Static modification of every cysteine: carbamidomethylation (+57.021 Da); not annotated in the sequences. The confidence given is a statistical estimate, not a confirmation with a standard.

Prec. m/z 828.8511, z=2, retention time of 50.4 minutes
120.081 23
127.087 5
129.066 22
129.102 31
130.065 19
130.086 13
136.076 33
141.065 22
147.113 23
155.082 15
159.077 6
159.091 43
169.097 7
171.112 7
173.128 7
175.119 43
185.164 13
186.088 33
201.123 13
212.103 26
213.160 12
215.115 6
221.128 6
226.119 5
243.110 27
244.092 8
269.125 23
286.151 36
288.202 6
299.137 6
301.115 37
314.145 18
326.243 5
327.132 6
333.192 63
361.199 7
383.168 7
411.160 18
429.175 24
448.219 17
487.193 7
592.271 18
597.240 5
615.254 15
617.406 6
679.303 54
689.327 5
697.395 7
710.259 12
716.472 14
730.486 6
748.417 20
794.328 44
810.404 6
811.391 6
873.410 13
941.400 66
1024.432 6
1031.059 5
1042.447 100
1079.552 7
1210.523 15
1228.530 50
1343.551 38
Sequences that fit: {"GAGGADWTFDSGSDWK": "99%"}
Mods: none
Molecular formula: C73H97N19O26
Calculated monoisotopic mass: 1655.6852 Da
Precursor mass error: +1.5 ppm
Intensity explained: 67%
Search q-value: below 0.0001
Source protein: Phosphate-binding protein (pstS, Q0RBM6)
Position in protein: 192-207
Precursor neutral mass: 1655.688 Da
Interpreted peaks: 147.11 y1 +K, 333.19 y2 +W, 448.22 y3 +D, 592.27 y5 +GS, 679.30 y6 +S, 794.33 y7 +D, 941.40 y8 +F, 1042.45 y9 +T, 1228.53 y10 +W, 1343.55 y11 +D, 129.07 b2 +GA, 186.09 b3 +G, 243.11 b4 +G, 314.15 b5 +A, 429.18 b6 +D, 615.25 b7 +W, 129.10 y1-H2O, 130.09 y1-NH3, 1024.43 y9-H2O, 1210.52 y10-H2O, 411.16 b6-H2O, 597.24 b7-H2O, 215.12 a4, 286.15 a5, 244.09 int(GAD), 301.12 int(GGAD), 120.08 F immonium, 159.09 W immonium

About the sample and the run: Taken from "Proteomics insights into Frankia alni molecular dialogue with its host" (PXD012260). Organism of origin: Frankia alni ACN14a. The sample: strain: ACN14a. Protease: trypsin. Which instrument? Q Exactive.